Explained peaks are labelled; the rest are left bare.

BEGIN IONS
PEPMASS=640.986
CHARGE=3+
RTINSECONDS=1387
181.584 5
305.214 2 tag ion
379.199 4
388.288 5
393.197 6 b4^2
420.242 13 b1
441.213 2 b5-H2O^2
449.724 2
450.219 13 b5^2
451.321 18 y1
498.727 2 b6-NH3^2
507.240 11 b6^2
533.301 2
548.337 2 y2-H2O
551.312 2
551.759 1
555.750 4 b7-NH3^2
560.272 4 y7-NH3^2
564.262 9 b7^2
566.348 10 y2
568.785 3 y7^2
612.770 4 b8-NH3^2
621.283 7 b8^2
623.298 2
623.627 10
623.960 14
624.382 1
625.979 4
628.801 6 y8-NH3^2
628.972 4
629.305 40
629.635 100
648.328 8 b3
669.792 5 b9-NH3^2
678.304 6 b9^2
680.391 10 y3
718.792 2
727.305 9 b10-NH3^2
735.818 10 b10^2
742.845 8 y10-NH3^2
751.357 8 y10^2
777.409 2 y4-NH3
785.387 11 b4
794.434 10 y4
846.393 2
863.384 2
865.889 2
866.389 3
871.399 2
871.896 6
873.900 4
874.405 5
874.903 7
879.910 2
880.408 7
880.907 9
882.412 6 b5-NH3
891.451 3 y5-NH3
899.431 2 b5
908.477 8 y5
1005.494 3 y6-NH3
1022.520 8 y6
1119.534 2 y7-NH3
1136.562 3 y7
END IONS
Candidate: (+304.21)-N(+0.98)NNHNNNNNDK(+304.21), strong
Modifications: a TMTpro tag on the N-terminus, deamidation on N1 and a TMTpro tag on K11 | Molecular formula: C64[13C]14H123N23[15N]4O29 | Explained intensity: 49% | Cleavages seen: 9 of 10 | Protein: Uncharacterized protein (PF3D7_0108300, Q8I259) | Location: 2108-2118 | Taxon: Plasmodium falciparum | Precursor neutral mass: 1919.936 Da | Residues the ladder does not order: none

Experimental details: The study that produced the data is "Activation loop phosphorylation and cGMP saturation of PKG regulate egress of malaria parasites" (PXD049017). The sample analysed here came from Plasmodium falciparum 3D7. Sample details: strain: 3D7; material: schizonts; treatment: compound 2 for 2 h then washout for 15 min; extract: phosphopeptides (SMOAC TiO2 and Fe-NTA), high pH reversed-phase fraction; tmt mix: PKG-GFP control, pkg T695A and pkg T695E lines (rapamycin treated), 3 biological x 2 technical replicates; fraction: 4. Proteins were digested with trypsin. Mass spectrometer: Orbitrap Eclipse. Fragmentation method: CID.